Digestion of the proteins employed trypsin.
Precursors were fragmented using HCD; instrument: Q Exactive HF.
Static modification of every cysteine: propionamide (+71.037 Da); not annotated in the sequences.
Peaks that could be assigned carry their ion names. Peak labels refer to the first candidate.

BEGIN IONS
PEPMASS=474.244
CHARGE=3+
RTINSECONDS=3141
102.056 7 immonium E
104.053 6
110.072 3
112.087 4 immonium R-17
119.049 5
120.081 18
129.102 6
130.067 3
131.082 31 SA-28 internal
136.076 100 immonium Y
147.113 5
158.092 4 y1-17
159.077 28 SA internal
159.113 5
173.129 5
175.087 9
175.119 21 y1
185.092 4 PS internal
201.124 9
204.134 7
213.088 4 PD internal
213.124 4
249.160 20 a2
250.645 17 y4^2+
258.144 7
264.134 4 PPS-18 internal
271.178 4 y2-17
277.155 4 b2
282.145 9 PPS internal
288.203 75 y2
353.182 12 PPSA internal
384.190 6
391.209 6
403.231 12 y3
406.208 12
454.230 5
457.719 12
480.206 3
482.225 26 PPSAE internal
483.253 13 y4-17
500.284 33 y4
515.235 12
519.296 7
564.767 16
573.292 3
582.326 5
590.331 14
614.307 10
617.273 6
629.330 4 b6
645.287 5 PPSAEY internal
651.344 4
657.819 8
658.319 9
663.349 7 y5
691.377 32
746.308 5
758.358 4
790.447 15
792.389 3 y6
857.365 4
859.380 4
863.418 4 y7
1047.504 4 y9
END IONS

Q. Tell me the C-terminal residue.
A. Arginine, symbol R.

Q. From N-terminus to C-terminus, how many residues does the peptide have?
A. 12 residues in total.

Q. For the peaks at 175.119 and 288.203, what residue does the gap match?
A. The distance between the peaks is 113.084, which fits the residue mass of leucine or isoleucine (L/I), 113.084.

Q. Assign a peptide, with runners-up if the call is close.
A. LYPPSAEYPDLR (confidence 0.99)

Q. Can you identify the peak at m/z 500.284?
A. m/z 500.284 corresponds to y4, i.e. the last 4 residues (PDLR), charge 1+.

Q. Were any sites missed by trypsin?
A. The peptide contains none.

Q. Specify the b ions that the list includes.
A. b2 and b6.

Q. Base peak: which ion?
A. The m/z 136.076 peak is immonium Y, meaning the immonium ion of tyrosine.